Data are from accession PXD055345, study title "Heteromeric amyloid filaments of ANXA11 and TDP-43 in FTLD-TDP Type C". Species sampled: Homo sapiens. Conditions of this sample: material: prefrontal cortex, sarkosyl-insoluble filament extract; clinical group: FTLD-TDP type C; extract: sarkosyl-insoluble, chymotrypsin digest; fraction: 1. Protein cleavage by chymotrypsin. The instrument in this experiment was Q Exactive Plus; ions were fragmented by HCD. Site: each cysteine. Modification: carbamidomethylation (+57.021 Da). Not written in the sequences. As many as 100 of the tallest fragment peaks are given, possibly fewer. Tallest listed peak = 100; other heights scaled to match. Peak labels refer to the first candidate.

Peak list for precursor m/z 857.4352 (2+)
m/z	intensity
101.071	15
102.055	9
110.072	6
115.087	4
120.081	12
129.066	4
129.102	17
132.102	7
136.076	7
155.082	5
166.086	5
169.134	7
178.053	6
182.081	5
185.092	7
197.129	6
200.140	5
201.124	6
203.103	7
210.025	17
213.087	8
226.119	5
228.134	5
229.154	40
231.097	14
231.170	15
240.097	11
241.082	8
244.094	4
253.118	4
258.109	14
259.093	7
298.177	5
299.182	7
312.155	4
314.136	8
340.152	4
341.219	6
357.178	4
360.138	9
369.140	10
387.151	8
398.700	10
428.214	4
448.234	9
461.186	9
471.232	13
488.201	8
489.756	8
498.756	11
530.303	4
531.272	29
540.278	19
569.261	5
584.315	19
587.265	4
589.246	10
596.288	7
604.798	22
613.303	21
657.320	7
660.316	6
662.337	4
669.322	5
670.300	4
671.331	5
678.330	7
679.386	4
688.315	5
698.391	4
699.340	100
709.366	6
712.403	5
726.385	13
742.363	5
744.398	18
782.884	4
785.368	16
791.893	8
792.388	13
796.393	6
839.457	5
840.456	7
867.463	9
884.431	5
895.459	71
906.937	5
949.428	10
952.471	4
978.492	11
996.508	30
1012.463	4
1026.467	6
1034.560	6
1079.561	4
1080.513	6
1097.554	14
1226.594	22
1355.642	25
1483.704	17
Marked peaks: y1 (132.10), y2 (231.17), b4 (471.23), b5 (584.32), b6 (699.34), b7 (796.39), b7 2+ (398.70), b8 (895.46), b8 2+ (448.23), b9 (996.51), b9 2+ (498.76), b10 (1097.55), b11 (1226.59), b12 (1355.64), b12 2+ (678.33), b13 (1483.70), b13 2+ (742.36), b14 2+ (791.89), y3-H2O (341.22), b9-H2O (978.49), b9-H2O 2+ (489.76), b10-H2O (1079.56), b10-NH3 (1080.51), b10-H2O 2+ (540.28), b11-H2O 2+ (604.80), b12-H2O 2+ (669.32), b14-H2O 2+ (782.88), a8 (867.46), internal PV-CO (169.13), internal DP-CO (185.09), internal PV (197.13), internal QV-CO (200.14), internal VT (201.12), internal TT (203.10), internal DP (213.09), internal QV (228.13), internal TE (231.10), internal EQ-H2O (240.10), internal EE-H2O (241.08), internal EQ (258.11), internal EE (259.09), internal PVT (298.18), internal DPV (312.16), internal EQV (357.18), internal TEE (360.14), internal EEQ-H2O (369.14), internal EEQ (387.15), internal NAEL (428.21), internal TTEE (461.19), internal TEEQ (488.20), imm(Q) (101.07), imm(E) (102.06), b14 2+ isotope (792.39)
Interpretation: RNAELDPVTTEEQVL
Confidence: 99%
PTMs: none
Chemical formula: C72H120N20O28
Theoretical neutral mass: 1712.8581 Da
Precursor error: -1.3 ppm
Matched intensity: 64%
Cleavages seen: 11 of 14
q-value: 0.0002
Measured neutral mass: 1712.856 Da
Order not shown by the fragments: R1-E4